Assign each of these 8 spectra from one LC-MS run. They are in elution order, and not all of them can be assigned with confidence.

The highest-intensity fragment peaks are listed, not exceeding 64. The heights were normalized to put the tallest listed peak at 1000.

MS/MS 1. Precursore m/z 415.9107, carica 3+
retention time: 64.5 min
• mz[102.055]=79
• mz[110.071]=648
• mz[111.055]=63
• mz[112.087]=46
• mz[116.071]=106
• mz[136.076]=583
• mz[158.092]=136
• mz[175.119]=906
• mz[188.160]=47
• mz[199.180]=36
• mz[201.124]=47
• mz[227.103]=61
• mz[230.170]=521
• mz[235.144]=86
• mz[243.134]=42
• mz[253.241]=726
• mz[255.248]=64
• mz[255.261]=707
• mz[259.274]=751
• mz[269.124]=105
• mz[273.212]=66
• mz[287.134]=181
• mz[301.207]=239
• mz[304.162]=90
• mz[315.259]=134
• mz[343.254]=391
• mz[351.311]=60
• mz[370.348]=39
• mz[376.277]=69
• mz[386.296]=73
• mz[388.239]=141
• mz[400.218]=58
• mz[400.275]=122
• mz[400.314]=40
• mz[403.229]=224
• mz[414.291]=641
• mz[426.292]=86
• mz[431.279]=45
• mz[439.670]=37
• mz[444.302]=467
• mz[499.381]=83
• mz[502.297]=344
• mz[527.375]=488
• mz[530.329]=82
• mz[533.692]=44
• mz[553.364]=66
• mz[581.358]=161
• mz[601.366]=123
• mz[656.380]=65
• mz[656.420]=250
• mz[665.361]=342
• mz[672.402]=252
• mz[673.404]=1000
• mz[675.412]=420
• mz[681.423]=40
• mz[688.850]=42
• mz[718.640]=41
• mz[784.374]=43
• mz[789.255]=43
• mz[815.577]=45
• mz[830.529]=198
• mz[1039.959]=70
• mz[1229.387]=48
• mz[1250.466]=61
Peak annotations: 175.119 y1; 304.162 y2; 403.229 y3; 502.297 y4; 665.361 y5; 343.254 b1; 444.302 b2; 581.358 b3; 158.092 y1-NH3; 287.134 y2-NH3; 426.292 b2-H2O; 315.259 a1; 553.364 a3; 102.055 E immonium; 110.071 H immonium; 112.087 R-NH3 immonium; 136.076 Y immonium; 230.170 cleaved tag
Candidate: [TMT6plex]-ITHYVVER
Probability correct: 98%
Modified residues: a TMT 6/10/11-plex tag on the N-terminus; Bond coverage: 7 of 7

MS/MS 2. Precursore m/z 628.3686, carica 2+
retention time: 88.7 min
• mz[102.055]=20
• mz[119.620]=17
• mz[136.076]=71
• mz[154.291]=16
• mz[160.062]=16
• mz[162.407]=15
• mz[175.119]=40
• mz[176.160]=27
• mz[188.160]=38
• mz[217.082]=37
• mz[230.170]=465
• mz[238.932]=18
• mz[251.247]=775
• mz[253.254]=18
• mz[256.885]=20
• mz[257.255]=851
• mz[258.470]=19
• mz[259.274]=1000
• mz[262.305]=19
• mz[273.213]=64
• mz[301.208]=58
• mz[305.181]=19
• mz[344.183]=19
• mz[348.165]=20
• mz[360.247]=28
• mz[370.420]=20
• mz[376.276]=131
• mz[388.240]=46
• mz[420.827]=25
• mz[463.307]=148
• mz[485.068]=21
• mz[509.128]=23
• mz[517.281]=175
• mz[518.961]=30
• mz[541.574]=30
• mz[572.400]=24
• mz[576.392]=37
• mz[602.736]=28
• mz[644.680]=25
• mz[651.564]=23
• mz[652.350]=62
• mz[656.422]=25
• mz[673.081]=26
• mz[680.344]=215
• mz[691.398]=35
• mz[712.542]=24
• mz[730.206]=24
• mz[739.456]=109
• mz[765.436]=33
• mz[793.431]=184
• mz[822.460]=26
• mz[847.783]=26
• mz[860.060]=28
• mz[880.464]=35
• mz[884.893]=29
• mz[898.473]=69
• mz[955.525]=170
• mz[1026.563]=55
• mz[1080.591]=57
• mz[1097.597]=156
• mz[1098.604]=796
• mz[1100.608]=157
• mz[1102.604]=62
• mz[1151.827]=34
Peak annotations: 376.276 y1; 463.307 y2; 576.392 y3; 739.456 y4; 955.525 y6; 301.208 b1; 388.240 b2; 517.281 b3; 680.344 b4; 793.431 b5; 880.464 b6; 273.213 a1; 360.247 a2; 652.350 a4; 765.436 a5; 102.055 E immonium; 136.076 Y immonium; 230.170 cleaved tag
Candidate: [TMT6plex]-ASEYLSK[TMT6plex]
Probability correct: 80%

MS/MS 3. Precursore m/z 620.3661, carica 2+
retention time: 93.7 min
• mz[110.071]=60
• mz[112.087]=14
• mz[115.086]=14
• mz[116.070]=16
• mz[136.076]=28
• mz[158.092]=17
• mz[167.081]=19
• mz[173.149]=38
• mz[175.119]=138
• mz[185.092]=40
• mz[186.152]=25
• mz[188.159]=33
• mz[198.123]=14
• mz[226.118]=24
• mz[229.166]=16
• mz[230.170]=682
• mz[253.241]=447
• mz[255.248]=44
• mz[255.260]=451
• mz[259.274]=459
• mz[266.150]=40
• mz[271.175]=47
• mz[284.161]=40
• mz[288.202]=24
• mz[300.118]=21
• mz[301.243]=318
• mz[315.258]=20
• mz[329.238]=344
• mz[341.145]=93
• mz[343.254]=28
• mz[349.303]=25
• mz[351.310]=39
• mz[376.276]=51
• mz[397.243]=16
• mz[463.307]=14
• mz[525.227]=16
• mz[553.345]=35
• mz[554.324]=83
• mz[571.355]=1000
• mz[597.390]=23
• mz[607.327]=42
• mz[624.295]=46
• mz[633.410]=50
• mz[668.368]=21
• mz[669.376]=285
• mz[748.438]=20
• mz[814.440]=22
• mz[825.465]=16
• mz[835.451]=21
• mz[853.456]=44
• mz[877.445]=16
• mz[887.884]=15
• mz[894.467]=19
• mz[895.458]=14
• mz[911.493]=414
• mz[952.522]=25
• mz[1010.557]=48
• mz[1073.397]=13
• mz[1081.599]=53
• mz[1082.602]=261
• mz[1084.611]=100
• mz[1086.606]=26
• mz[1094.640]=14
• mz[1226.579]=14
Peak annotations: 175.119 y1; 288.202 y2; 571.355 y5; 814.440 y7; 911.493 y8; 329.238 b1; 669.376 b4; 853.456 b6; 952.522 b7; 158.092 y1-NH3; 271.175 y2-NH3; 553.345 y5-H2O; 554.324 y5-NH3; 668.368 y6-H2O; 894.467 y8-NH3; 835.451 b6-H2O; 301.243 a1; 825.465 a6; 167.081 internal PS-H2O; 185.092 internal PS; 198.123 internal PQ-CO; 226.118 internal PQ; 266.150 internal PSV-H2O; 284.161 internal PSV; 300.118 internal DPS; 341.145 internal PQD; 397.243 internal PSVL; 525.227 internal PQDPS; 624.295 internal PQDPSV; 112.087 R-NH3 immonium; 230.170 cleaved tag
Candidate: [TMT6plex]-VPQDPSVLR
Probability correct: 90%
Modified residues: a TMT 6/10/11-plex tag on the N-terminus; Bond coverage: 6 of 8

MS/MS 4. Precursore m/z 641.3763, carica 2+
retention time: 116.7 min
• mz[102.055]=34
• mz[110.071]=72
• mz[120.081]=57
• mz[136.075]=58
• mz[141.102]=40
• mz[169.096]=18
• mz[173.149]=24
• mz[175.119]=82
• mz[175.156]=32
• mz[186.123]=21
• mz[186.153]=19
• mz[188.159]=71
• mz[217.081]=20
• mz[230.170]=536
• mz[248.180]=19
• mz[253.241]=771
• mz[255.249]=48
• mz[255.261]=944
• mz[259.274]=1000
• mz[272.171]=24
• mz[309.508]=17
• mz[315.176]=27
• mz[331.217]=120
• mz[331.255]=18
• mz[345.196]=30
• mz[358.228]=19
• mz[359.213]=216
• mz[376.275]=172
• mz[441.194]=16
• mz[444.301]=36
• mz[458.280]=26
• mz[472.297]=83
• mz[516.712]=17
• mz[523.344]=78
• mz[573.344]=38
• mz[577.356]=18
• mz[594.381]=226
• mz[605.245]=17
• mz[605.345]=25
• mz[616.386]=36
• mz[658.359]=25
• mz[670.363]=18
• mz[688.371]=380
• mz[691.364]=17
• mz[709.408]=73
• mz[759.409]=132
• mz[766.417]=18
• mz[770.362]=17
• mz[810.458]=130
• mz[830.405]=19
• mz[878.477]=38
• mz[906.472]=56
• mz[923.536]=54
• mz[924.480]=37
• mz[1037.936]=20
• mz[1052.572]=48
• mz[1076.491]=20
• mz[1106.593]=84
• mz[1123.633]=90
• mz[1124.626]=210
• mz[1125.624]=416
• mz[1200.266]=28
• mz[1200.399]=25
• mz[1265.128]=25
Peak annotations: 376.275 y1; 523.344 y2; 594.381 y3; 709.408 y4; 810.458 y5; 923.536 y6; 359.213 b1; 472.297 b2; 573.344 b3; 688.371 b4; 759.409 b5; 906.472 b6; 577.356 y3-NH3; 670.363 b4-H2O; 331.217 a1; 444.301 a2; 878.477 a6; 102.055 E immonium; 120.081 F immonium; 230.170 cleaved tag
Candidate: [TMT6plex]-EITDAFK[TMT6plex]
Probability correct: 95%
Modified residues: a TMT 6/10/11-plex tag on the N-terminus and a TMT 6/10/11-plex tag on K7; Bond coverage: 6 of 6; Source protein: Sulfhydryl light chain (MGAL_10B062531, A0A8B6FVU8); Location: 1076-1082; Taxon: Mytilus galloprovincialis

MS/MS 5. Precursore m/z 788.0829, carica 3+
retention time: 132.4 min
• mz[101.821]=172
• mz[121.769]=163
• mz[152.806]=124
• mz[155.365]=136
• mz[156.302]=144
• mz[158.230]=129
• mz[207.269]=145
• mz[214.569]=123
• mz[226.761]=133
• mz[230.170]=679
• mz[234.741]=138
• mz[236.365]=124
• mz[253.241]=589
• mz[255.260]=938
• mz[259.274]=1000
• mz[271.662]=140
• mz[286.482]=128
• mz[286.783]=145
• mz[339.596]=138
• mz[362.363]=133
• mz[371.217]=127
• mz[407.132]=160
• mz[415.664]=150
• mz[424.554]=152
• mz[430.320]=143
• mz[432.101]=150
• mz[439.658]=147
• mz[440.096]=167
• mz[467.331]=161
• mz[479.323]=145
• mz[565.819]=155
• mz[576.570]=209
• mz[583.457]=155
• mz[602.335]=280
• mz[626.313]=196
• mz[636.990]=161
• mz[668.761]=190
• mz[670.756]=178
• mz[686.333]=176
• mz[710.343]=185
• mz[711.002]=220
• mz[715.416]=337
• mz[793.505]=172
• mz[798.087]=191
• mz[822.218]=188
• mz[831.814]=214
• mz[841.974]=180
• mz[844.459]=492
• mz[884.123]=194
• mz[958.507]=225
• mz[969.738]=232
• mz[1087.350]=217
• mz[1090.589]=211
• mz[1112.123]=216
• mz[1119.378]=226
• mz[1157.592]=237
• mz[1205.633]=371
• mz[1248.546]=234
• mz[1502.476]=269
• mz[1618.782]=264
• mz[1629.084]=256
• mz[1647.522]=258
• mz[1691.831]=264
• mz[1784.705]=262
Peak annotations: 1205.633 y9; 602.335 b4; 715.416 b5; 844.459 b6; 958.507 b7; 1157.592 b9; 1090.589 y8-H2O; 230.170 cleaved tag
Candidate: [TMT6plex]-GDISIENAQPDGSC[Carbamidomethyl]VTLK[TMT6plex]
Probability correct: 55%

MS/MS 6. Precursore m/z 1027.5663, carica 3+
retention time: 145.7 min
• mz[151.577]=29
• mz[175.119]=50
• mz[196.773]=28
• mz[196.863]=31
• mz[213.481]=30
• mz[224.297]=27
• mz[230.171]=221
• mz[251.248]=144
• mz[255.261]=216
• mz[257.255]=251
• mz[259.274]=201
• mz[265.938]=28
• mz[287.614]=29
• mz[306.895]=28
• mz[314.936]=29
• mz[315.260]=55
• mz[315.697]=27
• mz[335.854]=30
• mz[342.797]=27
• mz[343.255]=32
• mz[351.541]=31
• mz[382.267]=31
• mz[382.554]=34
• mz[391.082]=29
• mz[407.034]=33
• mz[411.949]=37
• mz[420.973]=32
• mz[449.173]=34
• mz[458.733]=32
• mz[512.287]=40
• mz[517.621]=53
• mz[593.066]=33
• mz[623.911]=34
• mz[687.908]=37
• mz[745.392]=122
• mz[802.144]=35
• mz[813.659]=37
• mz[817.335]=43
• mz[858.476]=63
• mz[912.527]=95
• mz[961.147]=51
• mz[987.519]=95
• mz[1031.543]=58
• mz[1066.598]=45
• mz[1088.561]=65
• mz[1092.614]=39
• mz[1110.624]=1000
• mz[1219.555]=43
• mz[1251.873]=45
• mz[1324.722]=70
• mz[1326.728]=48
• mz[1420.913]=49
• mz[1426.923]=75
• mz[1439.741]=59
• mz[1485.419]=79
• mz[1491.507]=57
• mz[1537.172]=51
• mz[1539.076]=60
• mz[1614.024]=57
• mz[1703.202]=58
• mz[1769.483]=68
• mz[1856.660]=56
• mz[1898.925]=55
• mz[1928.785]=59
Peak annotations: 175.119 y1; 912.527 y8; 1110.624 y10; 1324.722 y12; 1439.741 y13; 343.255 b1; 745.392 b5; 858.476 b6; 987.519 b7; 1088.561 b8; 1092.614 y10-H2O; 315.260 a1; 230.171 cleaved tag
Candidate: [TMT6plex]-IASEDIETPK[TMT6plex]VDVDPTPALTVQQR
Probability correct: 90%
Modified residues: a TMT 6/10/11-plex tag on the N-terminus and a TMT 6/10/11-plex tag on K10; Bond coverage: 10 of 23; Source protein: protein-tyrosine-phosphatase (MGAL_10B063198, A0A8B6H169); Location: 417-440; Taxon: Mytilus galloprovincialis

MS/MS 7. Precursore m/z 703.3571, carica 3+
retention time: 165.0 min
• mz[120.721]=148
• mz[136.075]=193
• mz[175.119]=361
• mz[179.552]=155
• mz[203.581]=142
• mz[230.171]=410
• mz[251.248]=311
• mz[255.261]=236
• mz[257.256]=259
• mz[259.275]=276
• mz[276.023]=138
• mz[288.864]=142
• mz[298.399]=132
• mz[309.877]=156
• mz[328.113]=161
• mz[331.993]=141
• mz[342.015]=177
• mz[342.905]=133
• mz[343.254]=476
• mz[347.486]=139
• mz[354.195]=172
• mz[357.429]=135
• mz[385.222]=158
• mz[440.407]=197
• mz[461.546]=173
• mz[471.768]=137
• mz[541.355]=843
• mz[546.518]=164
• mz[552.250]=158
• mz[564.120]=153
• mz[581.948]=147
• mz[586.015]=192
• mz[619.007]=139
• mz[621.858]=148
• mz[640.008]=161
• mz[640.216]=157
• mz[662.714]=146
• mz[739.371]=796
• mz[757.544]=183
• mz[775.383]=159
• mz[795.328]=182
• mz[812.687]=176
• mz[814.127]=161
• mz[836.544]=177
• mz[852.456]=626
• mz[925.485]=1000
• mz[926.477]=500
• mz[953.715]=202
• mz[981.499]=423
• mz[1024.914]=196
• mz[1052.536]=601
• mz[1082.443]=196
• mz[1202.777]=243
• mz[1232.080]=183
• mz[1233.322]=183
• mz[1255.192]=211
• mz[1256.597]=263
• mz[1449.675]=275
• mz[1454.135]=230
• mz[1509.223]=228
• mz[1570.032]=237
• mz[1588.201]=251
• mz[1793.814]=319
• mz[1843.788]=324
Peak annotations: 175.119 y1; 739.371 y6; 852.456 y7; 981.499 y8; 1052.536 y9; 343.254 b1; 541.355 b3; 925.485 b7; 1256.597 b10; 385.222 y3-NH3; 328.113 internal PDD; 136.075 Y immonium; 230.171 cleaved tag
Candidate: [TMT6plex]-IPTPDDGMAEISSYNLR
Probability correct: 98%
Modified residues: a TMT 6/10/11-plex tag on the N-terminus; Bond coverage: 8 of 16; Source protein: NADH dehydrogenase (Ubiquinone) Fe-S protein 8 (MGAL_10B048835, A0A8B6F6S0); Location: 45-61; Taxon: Mytilus galloprovincialis

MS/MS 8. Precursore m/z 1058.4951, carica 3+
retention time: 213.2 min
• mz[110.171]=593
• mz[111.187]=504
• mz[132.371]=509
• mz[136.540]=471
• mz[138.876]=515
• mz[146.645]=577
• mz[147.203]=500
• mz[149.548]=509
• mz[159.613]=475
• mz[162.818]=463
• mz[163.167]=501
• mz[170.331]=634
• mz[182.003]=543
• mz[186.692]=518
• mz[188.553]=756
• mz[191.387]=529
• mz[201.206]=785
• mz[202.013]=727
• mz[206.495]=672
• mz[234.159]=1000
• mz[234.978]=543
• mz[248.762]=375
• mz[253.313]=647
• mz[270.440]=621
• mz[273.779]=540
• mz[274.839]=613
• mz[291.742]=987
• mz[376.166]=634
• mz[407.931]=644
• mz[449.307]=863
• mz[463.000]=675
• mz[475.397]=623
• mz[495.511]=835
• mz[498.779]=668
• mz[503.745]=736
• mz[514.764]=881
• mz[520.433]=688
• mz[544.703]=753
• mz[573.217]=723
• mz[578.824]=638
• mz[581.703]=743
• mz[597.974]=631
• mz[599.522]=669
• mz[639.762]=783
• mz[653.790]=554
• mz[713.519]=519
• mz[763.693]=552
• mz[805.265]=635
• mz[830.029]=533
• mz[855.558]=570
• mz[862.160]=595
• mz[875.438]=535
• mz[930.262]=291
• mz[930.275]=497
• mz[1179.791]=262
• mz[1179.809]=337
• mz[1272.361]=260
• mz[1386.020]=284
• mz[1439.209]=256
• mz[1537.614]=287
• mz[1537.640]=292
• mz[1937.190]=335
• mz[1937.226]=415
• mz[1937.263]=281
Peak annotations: no ion series assigned
Candidate: none found

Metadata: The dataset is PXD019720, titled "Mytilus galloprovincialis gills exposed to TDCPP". The sample under study is from Mytilus galloprovincialis. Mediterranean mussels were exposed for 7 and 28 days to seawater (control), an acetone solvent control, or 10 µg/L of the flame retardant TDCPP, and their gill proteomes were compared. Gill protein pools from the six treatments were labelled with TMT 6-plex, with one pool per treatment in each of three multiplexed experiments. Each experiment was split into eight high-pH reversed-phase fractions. Experimental condition: run type: fraction series; material: gills; mixed conditions: control, solvent control (acetone) and TDCPP 10 µg/L at 7 and 28 days; extract: high pH reversed-phase peptide fraction; fraction: fraction 4. Protease: trypsin. The spectra were recorded on LTQ Orbitrap Elite.